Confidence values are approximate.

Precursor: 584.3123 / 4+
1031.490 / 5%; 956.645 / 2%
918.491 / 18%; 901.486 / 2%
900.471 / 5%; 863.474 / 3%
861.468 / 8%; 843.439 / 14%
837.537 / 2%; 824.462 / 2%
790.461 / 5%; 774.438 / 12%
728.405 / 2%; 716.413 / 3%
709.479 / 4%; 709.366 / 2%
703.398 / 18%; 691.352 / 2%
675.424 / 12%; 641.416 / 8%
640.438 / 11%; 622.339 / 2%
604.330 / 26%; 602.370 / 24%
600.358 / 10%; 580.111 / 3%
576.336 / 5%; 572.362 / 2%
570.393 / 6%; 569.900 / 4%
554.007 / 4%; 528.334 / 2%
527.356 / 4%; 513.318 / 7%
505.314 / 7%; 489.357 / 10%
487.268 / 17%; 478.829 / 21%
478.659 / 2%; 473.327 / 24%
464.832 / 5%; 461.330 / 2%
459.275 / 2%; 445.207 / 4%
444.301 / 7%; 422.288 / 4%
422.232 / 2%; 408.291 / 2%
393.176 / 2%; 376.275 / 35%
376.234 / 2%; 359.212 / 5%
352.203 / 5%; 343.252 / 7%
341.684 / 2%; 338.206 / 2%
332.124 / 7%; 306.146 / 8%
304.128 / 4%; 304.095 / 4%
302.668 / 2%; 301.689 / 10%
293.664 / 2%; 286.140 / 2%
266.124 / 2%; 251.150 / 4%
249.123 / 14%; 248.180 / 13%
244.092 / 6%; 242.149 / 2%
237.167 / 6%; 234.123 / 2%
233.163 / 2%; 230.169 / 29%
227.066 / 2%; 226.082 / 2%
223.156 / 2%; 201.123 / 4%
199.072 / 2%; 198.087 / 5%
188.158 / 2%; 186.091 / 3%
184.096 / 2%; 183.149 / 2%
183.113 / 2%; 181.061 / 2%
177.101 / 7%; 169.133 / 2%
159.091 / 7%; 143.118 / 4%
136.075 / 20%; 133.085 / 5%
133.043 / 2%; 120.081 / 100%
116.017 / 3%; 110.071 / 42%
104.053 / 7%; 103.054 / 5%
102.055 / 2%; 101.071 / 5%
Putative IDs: {"(+229.16)-EQLQDMGLVDLFNPEK(+229.16)": 0.99}
Chemical formula: C98[13C]8H170N22[15N]2O32S
Calculated monoisotopic mass: 2333.2343 Da
Bonds covered: 11 of 15
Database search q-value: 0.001
Protein: Serpin family C member 1 (SERPINC1, A0ABI7WBG2)
Measured neutral mass: 2333.220 Da
Fragment ions: 101.071 [Q immonium], 102.055 [E immonium], 104.053 [M immonium], 120.081 [F immonium], 230.169 [cleaved tag], 301.689 [y3 2+], 304.095 [DMG internal], 359.212 [b1], 376.275 [y1], 459.275 [a2], 487.268 [b2], 505.314 [y2], 572.362 [a3], 600.358 [b3], 602.370 [y3], 716.413 [y4], 728.405 [b4], 843.439 [b5], 863.474 [y5], 1031.490 [b7]

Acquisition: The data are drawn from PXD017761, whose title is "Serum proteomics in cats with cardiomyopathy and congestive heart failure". Sample: Felis catus. Protein cleavage by trypsin. The measurements were made on Q Exactive.